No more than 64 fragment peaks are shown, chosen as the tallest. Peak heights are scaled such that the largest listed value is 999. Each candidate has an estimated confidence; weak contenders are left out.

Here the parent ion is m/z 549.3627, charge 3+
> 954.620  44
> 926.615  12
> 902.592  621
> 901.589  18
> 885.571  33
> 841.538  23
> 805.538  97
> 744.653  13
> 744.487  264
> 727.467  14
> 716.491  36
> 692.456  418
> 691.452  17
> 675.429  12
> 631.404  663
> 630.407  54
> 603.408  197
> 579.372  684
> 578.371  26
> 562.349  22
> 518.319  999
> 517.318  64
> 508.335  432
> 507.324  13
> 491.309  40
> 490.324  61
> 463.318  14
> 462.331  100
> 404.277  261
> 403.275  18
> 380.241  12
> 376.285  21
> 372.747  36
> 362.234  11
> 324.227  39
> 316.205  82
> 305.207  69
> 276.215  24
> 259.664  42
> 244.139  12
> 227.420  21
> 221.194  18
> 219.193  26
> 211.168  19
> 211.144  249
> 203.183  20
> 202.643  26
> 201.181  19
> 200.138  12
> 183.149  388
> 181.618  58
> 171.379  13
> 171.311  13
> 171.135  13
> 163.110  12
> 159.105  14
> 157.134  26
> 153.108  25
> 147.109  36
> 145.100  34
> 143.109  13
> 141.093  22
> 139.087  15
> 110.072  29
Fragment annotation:
| m/z | ion |
|---|---|
| 692.456 | y4 |
| 805.538 | y5 |
| 403.275 | y5++ |
| 902.592 | y6 |
| 508.335 | y7++ |
| 404.277 | b1 |
| 518.319 | b2 |
| 631.404 | b3 |
| 744.487 | b4 |
| 841.538 | b5 |
| 954.620 | b6 |
| 675.429 | y4-NH3 |
| 885.571 | y6-NH3 |
| 727.467 | b4-NH3 |
| 376.285 | a1 |
| 490.324 | a2 |
| 603.408 | a3 |
| 716.491 | a4 |
| 183.149 | internal IP-CO |
| 211.144 | internal IP |
| 324.227 | internal IIP |
Proposed sequence: (itraq8)-VNIIPIVAK(itraq8)A
Estimated confidence: 0.40
Other candidates: (itraq8)-VNIIPVIAK(itraq8)A 0.35
The order of two neighbouring residues is in doubt.

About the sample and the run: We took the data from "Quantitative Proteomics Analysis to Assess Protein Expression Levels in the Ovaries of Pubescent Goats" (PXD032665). The sample comes from Capra hircus. Conditions of this sample: strain: Anhui white goat; material: ovary; itraq mix: prepubertal and pubertal ovaries. Proteolytic enzyme: trypsin. What were the spectra measured on? Q Exactive HF.